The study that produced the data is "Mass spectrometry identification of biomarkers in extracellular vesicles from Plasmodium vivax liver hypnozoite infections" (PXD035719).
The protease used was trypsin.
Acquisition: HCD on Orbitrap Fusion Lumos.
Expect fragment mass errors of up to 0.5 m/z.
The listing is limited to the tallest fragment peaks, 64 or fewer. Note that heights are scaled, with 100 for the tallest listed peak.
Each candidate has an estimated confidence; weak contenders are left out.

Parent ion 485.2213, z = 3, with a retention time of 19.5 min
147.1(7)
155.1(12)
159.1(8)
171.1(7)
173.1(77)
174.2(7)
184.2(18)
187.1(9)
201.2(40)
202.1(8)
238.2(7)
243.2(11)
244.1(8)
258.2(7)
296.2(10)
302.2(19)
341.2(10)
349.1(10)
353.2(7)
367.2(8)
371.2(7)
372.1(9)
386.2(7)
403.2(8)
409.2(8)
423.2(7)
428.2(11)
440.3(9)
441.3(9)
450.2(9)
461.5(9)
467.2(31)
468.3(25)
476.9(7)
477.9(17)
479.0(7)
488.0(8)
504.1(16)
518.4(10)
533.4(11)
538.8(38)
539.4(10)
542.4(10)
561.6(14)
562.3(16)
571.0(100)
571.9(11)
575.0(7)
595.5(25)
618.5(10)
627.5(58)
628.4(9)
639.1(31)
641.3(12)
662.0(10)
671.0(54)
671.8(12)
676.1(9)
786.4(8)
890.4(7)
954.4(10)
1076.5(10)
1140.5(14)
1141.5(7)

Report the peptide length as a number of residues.
Number of residues: 14.

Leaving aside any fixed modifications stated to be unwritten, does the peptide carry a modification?
Yes, modified as follows: oxidation on M11.

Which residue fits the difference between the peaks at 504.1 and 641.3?
The two peaks differ by 137.2; this matches histidine (H), residue mass 137.1.

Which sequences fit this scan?
1) LSIGEGQQHHM(+15.99)GGS | 99%

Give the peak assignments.
173.1 (a2), 201.2 (b2), 296.2 (b3-H2O), 349.1 (y4-H2O), 353.2 (b4-H2O), 367.2 (y4), 371.2 (b4), 440.3 (y8-H2O 2+), 467.2 (b9-H2O 2+ or b9-NH3 2+), 477.9 (y9 2+), 504.1 (y5), 533.4 (y10-H2O 2+), 539.4 (b6-H2O), 542.4 (y10 2+), 571.0 (y11 2+), 627.5 (y12 2+), 641.3 (y6), 662.0 (y13-H2O 2+), 671.0 (y13 2+), 954.4 (y9), 1140.5 (y11), 1141.5 (y11 iso1)

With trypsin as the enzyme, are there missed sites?
The peptide contains none.